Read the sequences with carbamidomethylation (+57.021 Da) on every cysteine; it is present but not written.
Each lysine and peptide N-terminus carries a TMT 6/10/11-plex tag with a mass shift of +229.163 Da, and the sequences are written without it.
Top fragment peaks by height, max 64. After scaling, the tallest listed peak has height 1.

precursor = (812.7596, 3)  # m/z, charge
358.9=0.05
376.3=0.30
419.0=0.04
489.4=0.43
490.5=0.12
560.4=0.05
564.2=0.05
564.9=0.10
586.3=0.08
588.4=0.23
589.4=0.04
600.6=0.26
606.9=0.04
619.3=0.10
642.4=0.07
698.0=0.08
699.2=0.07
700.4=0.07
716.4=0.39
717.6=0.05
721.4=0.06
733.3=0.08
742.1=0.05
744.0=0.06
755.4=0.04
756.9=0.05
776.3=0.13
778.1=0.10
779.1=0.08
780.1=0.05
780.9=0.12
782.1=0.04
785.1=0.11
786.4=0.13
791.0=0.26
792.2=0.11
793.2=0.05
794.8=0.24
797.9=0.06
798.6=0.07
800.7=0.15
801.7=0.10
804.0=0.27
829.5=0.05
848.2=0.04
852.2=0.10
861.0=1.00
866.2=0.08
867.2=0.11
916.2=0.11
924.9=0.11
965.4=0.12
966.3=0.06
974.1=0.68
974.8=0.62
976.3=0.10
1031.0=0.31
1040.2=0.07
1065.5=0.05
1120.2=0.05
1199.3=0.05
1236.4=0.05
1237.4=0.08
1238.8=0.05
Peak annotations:
376.3,y_1
489.4,y_2
490.5,y_2 13C
586.3,b_4
588.4,y_3
589.4,y_3 13C
716.4,y_4
717.6,y_4 13C
733.3,b_5
794.8,y_12 2+
829.5,y_5
848.2,b_6
861.0,b_14 2+
916.2,b_15-H2O 2+
924.9,b_15 2+
965.4,b_16-H2O 2+
974.1,b_16 2+
976.3,b_7
1031.0,b_17 2+
Likeliest peptide: VAGEFDQGSDEENIQVLK
Estimated confidence: 99%
Modified residues: only the fixed ones; Error: -0.7 ppm; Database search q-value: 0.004; Stretches of unproven order: V1-E4, G8-N13

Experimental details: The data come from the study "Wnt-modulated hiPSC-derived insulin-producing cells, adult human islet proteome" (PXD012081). Sample: Homo sapiens. The sample: run type: fraction series; material: hiPSC-derived pancreatic endocrine cells and adult pancreatic islets (mixed in TMT pool); extract: basic pH reversed-phase peptide fraction. Proteins were digested with trypsin. How were the spectra acquired? On Orbitrap Fusion, using CID. The fragment scans are low resolution (about ±0.5 m/z).